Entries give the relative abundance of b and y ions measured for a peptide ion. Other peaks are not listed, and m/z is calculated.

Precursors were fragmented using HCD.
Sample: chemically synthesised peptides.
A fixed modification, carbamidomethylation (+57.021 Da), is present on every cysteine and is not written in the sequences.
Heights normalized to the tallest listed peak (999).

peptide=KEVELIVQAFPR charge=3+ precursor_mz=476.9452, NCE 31
	175.12 (100) = y1
	210.12 (20) = y3(2+)
	258.14 (60) = b2
	272.17 (250) = y2
	309.67 (20) = y5(2+)
	357.21 (60) = b3
	359.21 (30) = y6(2+)
	419.24 (290) = y3
	486.26 (130) = b4
	490.28 (899) = y4
	599.34 (729) = b5
	618.34 (999) = y5
	712.42 (769) = b6
	717.40 (400) = y6
	811.49 (140) = b7
	830.49 (20) = y7
	939.55 (20) = b8

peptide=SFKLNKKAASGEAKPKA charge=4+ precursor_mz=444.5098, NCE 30
	218.15 (74) = y2
	222.15 (25) = y4(2+)
	235.11 (136) = b2
	257.67 (395) = y5(2+)
	315.20 (629) = y3
	350.70 (62) = y7(2+)
	353.20 (99) = y11(3+)
	363.20 (37) = b3
	394.22 (173) = y8(2+)
	395.90 (25) = y12(3+)
	421.23 (49) = b12(3+)
	423.76 (160) = b7(2+)
	429.74 (136) = y9(2+)
	433.92 (49) = y13(3+)
	443.30 (123) = y4
	459.28 (74) = b8(2+)
	465.26 (222) = y10(2+)
	471.61 (259) = y14(3+)
	476.29 (99) = b4
	494.80 (62) = b9(2+)
	514.31 (999) = y15(3+)
	519.96 (25) = b15(3+)
	529.30 (148) = y11(2+)
	538.32 (25) = b10(2+)
	562.66 (111) = b16(3+)
	563.33 (136) = y16(3+)
	566.83 (123) = b11(2+)
	590.33 (49) = b5
	593.35 (37) = y12(2+)
	631.35 (185) = b12(2+)
	643.38 (37) = y6
	650.37 (62) = y13(2+)
	666.87 (62) = b13(2+)
	700.40 (86) = y7
	706.91 (62) = y14(2+)
	718.42 (37) = b6
	730.91 (25) = b14(2+)
	787.43 (111) = y8
	858.47 (37) = y9
	929.51 (12) = y10

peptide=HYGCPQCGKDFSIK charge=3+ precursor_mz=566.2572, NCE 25
	147.11 (400) = y1
	260.20 (75) = y2
	301.13 (500) = b2
	347.23 (50) = y3
	358.15 (50) = b3
	372.15 (125) = b6(2+)
	397.72 (25) = y7(2+)
	452.17 (25) = b7(2+)
	477.74 (100) = y8(2+)
	494.30 (275) = y4
	518.18 (500) = b4
	590.29 (475) = y10(2+)
	602.24 (425) = b10(2+)
	609.32 (150) = y5
	615.23 (25) = b5
	670.31 (100) = y11(2+)
	675.77 (75) = b11(2+)
	698.82 (999) = y12(2+)
	719.29 (175) = b12(2+)
	737.42 (25) = y6
	743.29 (175) = b6
	775.83 (125) = b13(2+)
	780.35 (974) = y13(2+)
	794.44 (250) = y7
	903.32 (100) = b7
	954.47 (250) = y8
	960.35 (50) = b8
	1179.58 (75) = y10

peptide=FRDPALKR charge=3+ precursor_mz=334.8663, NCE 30
	175.12 (669) = y1
	210.11 (100) = b3(2+)
	244.17 (30) = y4(2+)
	292.70 (539) = y5(2+)
	303.21 (300) = y2
	304.18 (140) = b2
	416.30 (629) = y3
	419.20 (999) = b3
	428.26 (40) = y7(2+)
	487.34 (749) = y4
	587.29 (130) = b5

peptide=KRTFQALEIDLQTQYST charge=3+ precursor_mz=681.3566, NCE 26
	120.07 (280) = y1
	207.10 (420) = y2
	331.19 (20) = b5(2+)
	366.71 (40) = b6(2+)
	370.16 (120) = y3
	423.25 (140) = b7(2+)
	487.77 (270) = b8(2+)
	498.22 (20) = y4
	544.32 (150) = b9(2+)
	601.83 (440) = b10(2+)
	658.37 (250) = b11(2+)
	661.38 (40) = b5
	722.40 (519) = b12(2+)
	732.42 (60) = b6
	772.93 (250) = b13(2+)
	836.95 (999) = b14(2+)
	845.50 (70) = b7
	918.49 (529) = b15(2+)
	962.00 (170) = b16(2+)
	974.54 (110) = b8
	1087.63 (40) = b9
	1202.65 (40) = b10

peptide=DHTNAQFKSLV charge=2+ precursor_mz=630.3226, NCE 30
	118.09 (30) = y1
	231.17 (120) = y2
	253.09 (999) = b2
	318.20 (40) = y3
	354.14 (210) = b3
	446.30 (160) = y4
	468.18 (70) = b4
	471.73 (30) = b8(2+)
	515.24 (310) = b9(2+)
	539.22 (170) = b5
	571.78 (260) = b10(2+)
	572.81 (90) = y10(2+)
	593.37 (80) = y5
	667.28 (290) = b6
	721.42 (40) = y6
	792.46 (60) = y7
	814.35 (330) = b7
	906.50 (90) = y8
	942.44 (100) = b8
	1007.55 (170) = y9
	1029.47 (30) = b9

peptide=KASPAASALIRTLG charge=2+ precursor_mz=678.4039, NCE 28
	189.12 (20) = y2
	200.14 (230) = b2
	287.17 (400) = b3
	290.17 (20) = y3
	384.22 (20) = b4
	446.27 (110) = y4
	455.26 (40) = b5
	526.30 (100) = b6
	533.82 (40) = b11(2+)
	535.32 (240) = y11(2+)
	559.36 (120) = y5
	578.84 (200) = y12(2+)
	584.35 (40) = b12(2+)
	613.33 (40) = b7
	640.89 (190) = b13(2+)
	672.44 (150) = y6
	684.37 (20) = b8
	743.48 (170) = y7
	797.45 (50) = b9
	830.51 (430) = y8
	901.55 (280) = y9
	910.54 (30) = b10
	972.58 (190) = y10
	1069.64 (999) = y11
	1156.67 (420) = y12
	1227.71 (310) = y13